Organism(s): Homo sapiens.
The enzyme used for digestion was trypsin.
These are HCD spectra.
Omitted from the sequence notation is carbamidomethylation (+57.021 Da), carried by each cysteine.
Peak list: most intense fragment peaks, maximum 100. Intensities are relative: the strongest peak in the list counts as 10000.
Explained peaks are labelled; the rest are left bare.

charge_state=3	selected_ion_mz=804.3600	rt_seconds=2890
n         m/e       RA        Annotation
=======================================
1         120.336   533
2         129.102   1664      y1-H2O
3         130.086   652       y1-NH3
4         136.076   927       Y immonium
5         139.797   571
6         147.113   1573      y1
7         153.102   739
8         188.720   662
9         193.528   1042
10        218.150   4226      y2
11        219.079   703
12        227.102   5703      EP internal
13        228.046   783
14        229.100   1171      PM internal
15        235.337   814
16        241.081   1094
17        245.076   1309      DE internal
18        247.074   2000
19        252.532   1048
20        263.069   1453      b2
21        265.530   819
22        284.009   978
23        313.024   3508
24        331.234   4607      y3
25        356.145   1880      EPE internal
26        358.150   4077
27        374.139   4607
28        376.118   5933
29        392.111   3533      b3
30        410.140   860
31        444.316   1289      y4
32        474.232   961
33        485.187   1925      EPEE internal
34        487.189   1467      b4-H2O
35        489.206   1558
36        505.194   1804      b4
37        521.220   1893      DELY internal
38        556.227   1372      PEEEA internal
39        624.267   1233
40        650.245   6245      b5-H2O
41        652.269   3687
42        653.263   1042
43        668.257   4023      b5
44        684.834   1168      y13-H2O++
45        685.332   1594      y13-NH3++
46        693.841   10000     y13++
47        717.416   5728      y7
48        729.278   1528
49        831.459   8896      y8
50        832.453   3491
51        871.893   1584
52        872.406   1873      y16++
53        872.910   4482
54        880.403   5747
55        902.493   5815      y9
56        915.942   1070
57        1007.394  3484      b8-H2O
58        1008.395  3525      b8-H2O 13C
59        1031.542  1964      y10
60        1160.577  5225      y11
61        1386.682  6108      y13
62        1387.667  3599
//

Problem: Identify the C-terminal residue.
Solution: K = lysine.

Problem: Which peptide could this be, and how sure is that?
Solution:
* M(+15.99)DELYPMEPEEEANGSEILAK, 0.98

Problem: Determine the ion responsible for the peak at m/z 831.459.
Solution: m/z 831.459 is due to y8, that is, the last 8 residues (NGSEILAK), charge 1+.

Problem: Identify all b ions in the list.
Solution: b2, b3, b4 and b5.